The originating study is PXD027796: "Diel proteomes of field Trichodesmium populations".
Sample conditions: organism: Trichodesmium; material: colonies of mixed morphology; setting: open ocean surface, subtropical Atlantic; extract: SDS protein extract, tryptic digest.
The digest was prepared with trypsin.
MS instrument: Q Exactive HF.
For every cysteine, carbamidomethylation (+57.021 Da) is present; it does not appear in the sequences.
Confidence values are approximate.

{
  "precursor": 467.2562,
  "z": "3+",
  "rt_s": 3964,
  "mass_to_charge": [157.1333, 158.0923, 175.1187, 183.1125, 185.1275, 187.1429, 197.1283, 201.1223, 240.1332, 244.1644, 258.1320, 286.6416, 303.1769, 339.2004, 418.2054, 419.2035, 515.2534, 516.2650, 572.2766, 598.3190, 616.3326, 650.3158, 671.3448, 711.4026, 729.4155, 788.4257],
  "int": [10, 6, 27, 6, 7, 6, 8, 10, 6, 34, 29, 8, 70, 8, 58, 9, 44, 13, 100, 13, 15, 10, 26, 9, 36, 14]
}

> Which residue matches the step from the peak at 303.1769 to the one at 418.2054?
Difference 115.0285, in line with aspartate (D) (residue mass 115.0269).

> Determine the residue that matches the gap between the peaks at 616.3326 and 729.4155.
A residue mass of 113.0841, that of leucine or isoleucine (L/I), matches the observed gap of 113.0829.

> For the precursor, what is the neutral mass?
The m/z less the proton mass (1.00728), all multiplied by 3, is 1398.747 Da.

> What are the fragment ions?
175.1187 y1 +R; 303.1769 y3 +AG; 418.2054 y4 +D; 515.2534 y5 +P; 258.1320 y5++; 572.2766 y6 +G; 286.6416 y6++; 671.3448 y7 +V; 616.3326 b6; 729.4155 b7 +L; 158.0923 y1-NH3; 240.1332 b2-H2O; 339.2004 b3-H2O; 598.3190 b6-H2O; 711.4026 b7-H2O; 183.1125 int(VT-H2O); 201.1223 int(VT)

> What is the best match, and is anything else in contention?
KEVTASLVGPDAGR
Chance of being right: 99%
Could also be: -